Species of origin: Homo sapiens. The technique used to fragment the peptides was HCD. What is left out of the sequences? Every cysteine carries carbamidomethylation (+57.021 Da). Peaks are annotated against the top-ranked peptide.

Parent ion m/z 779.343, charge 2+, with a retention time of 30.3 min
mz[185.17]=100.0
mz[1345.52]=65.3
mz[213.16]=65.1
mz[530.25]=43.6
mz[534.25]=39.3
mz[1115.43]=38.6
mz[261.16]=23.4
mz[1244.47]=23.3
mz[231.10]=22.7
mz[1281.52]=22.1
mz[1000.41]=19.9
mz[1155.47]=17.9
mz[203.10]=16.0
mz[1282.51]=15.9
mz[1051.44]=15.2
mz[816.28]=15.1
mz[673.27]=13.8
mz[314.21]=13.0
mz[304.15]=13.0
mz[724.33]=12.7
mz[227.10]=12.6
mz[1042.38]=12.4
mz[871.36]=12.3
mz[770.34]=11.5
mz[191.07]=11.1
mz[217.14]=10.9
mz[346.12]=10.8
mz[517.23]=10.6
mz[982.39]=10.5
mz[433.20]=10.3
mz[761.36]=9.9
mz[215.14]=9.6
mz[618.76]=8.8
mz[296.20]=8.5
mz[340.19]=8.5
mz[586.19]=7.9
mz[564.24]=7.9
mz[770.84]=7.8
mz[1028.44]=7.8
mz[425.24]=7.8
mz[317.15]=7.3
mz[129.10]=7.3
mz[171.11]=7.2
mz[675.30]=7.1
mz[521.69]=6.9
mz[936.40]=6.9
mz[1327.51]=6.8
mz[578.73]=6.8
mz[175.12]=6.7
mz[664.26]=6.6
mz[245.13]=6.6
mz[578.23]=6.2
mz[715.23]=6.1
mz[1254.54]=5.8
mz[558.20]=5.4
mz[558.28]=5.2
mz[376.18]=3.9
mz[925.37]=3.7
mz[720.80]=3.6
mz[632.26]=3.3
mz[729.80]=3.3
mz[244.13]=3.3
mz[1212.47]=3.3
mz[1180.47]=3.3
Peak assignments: int(IG) at 171.11; a2 at 185.17; y2 at 191.07; int(TE-CO) at 203.10; b2 at 213.16; int(LT) at 215.14; int(PE) at 227.10; int(TE) at 231.10; b3-H2O at 296.20; y3 at 304.15; b3 at 314.21; int(PEI) at 340.19; int(TED) at 346.12; b4-H2O at 425.24; y5 at 530.25; b5 at 558.28; b11-H2O^2+ at 618.76; y12-H2O^2+ at 664.26; y12^2+ at 673.27; b12-H2O^2+ at 675.30; y13-H2O^2+ at 720.80; y7 at 724.33; y13^2+ at 729.80; p-H2O^2+ at 770.34; p-NH3^2+ at 770.84; y8 at 871.36; y9-H2O at 982.39; y9 at 1000.41; b9 at 1028.44; y10-CH4SO at 1051.44; y10 at 1115.43; y11 at 1244.47; b11 at 1254.54; y12-CH4SO at 1281.52; y12-H2O at 1327.51; y12 at 1345.52
Best hit: VLTEDEM(+15.99)GHPEIGD (confidence 99%)
PTMs: oxidation on M7 | Molecular formula: C64H100N16O27S | Bond coverage: 10 of 13 | Protein: Farnesyl pyrophosphate synthase (FDPS, P14324) | Position in protein: 93-106 | Protein's organism: Homo sapiens | Neutral mass: 1556.671 Da | Order taken from the database: G8-H9, P10-E11, G13-D14